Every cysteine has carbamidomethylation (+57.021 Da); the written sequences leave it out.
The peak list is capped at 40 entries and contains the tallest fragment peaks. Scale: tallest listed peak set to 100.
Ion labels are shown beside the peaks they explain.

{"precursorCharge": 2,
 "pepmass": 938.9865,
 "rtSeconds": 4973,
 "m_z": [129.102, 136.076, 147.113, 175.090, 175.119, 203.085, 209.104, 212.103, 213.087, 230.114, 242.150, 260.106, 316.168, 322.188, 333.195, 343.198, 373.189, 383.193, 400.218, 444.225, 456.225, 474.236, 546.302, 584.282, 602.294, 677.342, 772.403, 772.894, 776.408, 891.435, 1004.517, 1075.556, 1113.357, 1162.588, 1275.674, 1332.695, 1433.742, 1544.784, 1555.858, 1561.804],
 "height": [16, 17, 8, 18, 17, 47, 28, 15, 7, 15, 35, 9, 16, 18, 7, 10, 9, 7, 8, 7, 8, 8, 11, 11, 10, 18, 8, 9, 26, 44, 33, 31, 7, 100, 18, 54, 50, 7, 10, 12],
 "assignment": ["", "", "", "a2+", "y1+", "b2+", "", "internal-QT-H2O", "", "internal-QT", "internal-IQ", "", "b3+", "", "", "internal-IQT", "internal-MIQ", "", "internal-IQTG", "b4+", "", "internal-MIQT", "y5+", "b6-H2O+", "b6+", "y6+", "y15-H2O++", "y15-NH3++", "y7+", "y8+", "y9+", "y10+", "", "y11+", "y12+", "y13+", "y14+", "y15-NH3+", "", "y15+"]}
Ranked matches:
- AMIQTGISAIDVMNSVAR (99%)
Mods: none
Elemental formula: C78H137N23O26S2
Monoisotopic mass: 1875.9547 Da
Mass error: +2.0 ppm
Cleavages seen: 13 of 17
Observed mass: 1875.958 Da
Order not shown by the fragments: A1-M2, N14-A17

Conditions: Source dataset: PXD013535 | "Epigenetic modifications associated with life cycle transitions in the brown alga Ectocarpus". The sample is from Ectocarpus siliculosus. Sample details: strain: Ec32; material: histones from isolated nuclei; extract: acid-extracted histones, SDS-PAGE gel band, protease digest. Enzyme used for proteolysis: trypsin. For these measurements the instrument was Q Exactive HF-X and fragmentation was done by HCD.